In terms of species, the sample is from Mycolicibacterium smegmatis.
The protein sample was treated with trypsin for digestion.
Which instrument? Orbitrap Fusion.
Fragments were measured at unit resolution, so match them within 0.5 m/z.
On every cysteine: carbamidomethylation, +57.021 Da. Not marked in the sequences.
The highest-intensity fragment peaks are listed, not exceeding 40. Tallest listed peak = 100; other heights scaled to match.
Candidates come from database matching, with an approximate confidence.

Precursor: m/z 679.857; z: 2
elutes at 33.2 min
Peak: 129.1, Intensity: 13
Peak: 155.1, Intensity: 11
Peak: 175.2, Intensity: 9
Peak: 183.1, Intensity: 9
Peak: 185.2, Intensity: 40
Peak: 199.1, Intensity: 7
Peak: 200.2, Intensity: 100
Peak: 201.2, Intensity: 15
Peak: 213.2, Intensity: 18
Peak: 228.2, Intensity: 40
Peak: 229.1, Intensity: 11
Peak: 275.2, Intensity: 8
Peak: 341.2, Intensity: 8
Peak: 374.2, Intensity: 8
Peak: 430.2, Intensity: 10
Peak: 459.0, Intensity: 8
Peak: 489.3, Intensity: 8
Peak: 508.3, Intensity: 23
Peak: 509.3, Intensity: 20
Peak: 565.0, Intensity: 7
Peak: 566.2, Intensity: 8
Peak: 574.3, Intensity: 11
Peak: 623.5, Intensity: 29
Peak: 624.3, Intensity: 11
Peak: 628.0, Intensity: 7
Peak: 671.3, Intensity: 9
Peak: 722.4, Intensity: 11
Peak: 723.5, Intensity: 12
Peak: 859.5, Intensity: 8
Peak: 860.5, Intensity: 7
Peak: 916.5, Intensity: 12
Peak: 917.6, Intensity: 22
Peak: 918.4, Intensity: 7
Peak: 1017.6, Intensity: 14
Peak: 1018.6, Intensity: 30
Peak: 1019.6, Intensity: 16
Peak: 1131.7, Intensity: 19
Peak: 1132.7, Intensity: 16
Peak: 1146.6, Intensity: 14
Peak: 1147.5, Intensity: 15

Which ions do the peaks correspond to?
175.2 -> y1 +R | 508.3 -> y4 +GLY | 722.4 -> y6 +VD | 859.5 -> y7 +H | 430.2 -> y7++ | 916.5 -> y8 +G | 459.0 -> y8++ | 1017.6 -> y9 +T | 1146.6 -> y10 +E | 213.2 -> b2 +IV | 565.0 -> y10-H2O++ | 185.2 -> a2 | 623.5 -> y11++ or y5

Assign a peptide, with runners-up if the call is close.
IVETGHVDGLYR
Certainty: secure